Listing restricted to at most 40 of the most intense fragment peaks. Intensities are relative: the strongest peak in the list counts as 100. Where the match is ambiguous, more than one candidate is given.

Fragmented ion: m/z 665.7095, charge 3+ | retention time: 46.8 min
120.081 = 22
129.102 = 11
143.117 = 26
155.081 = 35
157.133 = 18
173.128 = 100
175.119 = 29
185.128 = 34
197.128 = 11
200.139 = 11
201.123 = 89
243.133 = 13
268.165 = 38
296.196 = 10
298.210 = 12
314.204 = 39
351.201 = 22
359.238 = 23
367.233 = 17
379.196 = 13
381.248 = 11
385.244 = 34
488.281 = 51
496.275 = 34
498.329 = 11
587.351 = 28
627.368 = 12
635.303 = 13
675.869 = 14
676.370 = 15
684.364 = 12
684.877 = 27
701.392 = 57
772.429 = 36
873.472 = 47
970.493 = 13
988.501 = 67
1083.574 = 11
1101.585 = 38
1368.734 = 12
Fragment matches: y1 +R = 175.119, y3 +AL = 359.238, y4 +E = 488.281, y5 +V = 587.351, y6 +N = 701.392, y6++ = 351.201, y7 +A = 772.429, y8 +T = 873.472, y9 +D = 988.501, y10 +L = 1101.585, y13 +PGI = 1368.734, y13++ = 684.877, b2 +SL = 201.123, b3 +L = 314.204, b4 +A = 385.244, b5 +L = 498.329, b6 +E = 627.368, y6-NH3 = 684.364, y9-H2O = 970.493, y10-H2O = 1083.574, y13-H2O++ = 675.869, y13-NH3++ = 676.370, b3-H2O = 296.196, b4-H2O = 367.233, a2 = 173.128, PG internal = 155.081, LA-CO internal = 157.133, LA internal = 185.128, LE internal = 243.133, PGI internal = 268.165, LLA internal = 298.210, PGIL internal = 381.248, PGILD internal = 496.275
Candidate: SLLALEPGILDTANVEALR (99%)
Modifications: none
Molecular formula: C88H151N23O29
Calculated monoisotopic mass: 1994.1048 Da
Species: Homo sapiens
Neutral mass: 1994.107 Da
Order not shown by the fragments: S1-L2, P7-I9, A17-L18

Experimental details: The sample under study is from Homo sapiens. Conditions of this sample: material: urine; clinical group: healthy; extract: protein fraction (ultrafiltration retentate, digested); fraction: fraction 3-5; method: LC-MS/MS, Q Exactive. These are HCD spectra.